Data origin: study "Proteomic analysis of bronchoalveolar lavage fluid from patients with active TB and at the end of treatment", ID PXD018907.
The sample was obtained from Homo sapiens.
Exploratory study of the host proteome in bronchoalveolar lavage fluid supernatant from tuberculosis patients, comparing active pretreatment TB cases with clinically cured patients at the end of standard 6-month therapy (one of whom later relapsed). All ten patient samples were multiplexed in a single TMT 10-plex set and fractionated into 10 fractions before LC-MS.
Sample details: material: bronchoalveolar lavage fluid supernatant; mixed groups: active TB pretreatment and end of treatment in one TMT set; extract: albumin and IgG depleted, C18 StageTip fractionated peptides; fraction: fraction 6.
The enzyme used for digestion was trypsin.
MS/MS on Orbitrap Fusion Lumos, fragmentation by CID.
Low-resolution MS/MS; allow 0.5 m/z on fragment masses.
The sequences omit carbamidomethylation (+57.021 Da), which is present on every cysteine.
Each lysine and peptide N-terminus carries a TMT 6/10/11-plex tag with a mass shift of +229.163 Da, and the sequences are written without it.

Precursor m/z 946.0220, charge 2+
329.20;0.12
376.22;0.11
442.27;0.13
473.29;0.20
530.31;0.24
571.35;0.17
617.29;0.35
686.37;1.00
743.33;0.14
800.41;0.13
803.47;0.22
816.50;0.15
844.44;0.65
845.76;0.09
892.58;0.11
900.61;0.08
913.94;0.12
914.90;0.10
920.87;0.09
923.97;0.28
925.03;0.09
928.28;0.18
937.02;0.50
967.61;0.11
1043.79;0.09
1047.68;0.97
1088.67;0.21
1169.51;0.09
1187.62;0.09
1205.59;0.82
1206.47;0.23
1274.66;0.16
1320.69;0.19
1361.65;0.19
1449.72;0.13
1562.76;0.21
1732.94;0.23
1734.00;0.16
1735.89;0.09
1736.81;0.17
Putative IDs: {"VLEDGTPFWSGPK": "99%"}
Molecular formula: C83[13C]8H137N17[15N]2O24 | Mass error: +0.1 ppm | Intensity explained: 75% | Backbone bonds with an ion: 11 of 12 | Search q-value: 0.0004 | Species: Homo sapiens | Measured neutral mass: 1890.029 Da
What each peak is:
- b1, 329.20
- y1, 376.22
- b2, 442.27
- y2, 473.29
- y3, 530.31
- b3, 571.35
- y4, 617.29
- b4, 686.37
- b5, 743.33
- y5, 803.47
- b6, 844.44
- prec-H2O++, 937.02
- y7, 1047.68
- b8, 1088.67
- y9-H2O, 1187.62
- y9, 1205.59
- y9 M+1, 1206.47
- b9, 1274.66
- y10, 1320.69
- b10, 1361.65
- y11, 1449.72
- y12, 1562.76